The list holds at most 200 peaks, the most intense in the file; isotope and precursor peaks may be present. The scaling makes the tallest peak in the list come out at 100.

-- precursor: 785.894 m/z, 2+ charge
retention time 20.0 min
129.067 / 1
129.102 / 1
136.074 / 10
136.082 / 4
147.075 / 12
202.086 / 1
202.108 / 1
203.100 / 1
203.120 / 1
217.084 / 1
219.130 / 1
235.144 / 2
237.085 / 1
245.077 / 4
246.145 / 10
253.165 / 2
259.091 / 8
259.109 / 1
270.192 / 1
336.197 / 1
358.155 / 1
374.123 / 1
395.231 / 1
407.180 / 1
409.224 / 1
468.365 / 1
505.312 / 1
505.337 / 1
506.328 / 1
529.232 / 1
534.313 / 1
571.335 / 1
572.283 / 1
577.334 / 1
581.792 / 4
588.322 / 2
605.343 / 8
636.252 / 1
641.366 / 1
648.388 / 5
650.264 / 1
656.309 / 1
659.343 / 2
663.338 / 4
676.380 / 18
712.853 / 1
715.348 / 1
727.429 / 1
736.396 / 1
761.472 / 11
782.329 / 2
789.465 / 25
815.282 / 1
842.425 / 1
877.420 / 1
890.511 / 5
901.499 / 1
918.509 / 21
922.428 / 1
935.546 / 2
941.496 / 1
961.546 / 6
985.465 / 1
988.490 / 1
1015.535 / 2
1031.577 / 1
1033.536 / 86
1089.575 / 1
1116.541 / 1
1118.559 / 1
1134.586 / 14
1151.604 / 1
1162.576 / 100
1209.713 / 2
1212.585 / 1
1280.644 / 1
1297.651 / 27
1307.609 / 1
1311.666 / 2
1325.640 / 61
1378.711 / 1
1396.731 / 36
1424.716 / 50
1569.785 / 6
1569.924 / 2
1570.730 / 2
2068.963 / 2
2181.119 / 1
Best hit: LRTYAAIEDEYVQ [firm]
Mods: none; Formula: C70H107N17O24; Matched intensity: 86%; Protein match: Apolipoprotein L3 (APOL3, O95236); Position in protein: 130-142; Taxon: Homo sapiens; Residues whose order the peaks leave open: L1-R2, T3-A5
Identified fragments: 129.067 [y1-H2O], 136.074 [Y immonium], 147.075 [y1], 217.084 [ED-CO internal], 245.077 [ED internal], 246.145 [y2], 253.165 [b2-NH3], 270.192 [b2], 374.123 [EDE internal], 395.231 [b7²⁺], 581.792 [b10²⁺], 588.322 [b5-NH3], 605.343 [b5], 636.252 [y5-NH3], 648.388 [a6], 676.380 [b6], 712.853 [b12²⁺], 761.472 [a7], 782.329 [y6], 789.465 [b7], 890.511 [a8], 918.509 [b8], 1015.535 [b9-H2O], 1033.536 [b9], 1134.586 [a10], 1162.576 [b10], 1297.651 [a11], 1325.640 [b11], 1396.731 [a12], 1424.716 [b12]

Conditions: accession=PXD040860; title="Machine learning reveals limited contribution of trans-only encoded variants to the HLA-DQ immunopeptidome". Organism: Homo sapiens. Sample conditions: run type: fraction series; strain: IHW09063; material: HLA-homozygous B lymphoblastoid cells; medium: RPMI with 15% fetal bovine serum and sodium pyruvate; extract: HLA-DQ-bound peptides (SPVL3 antibody affinity eluate); fraction: RP-HPLC fraction 21. Which protease was used? None; the peptides were measured undigested. Instrument | TripleTOF 5600.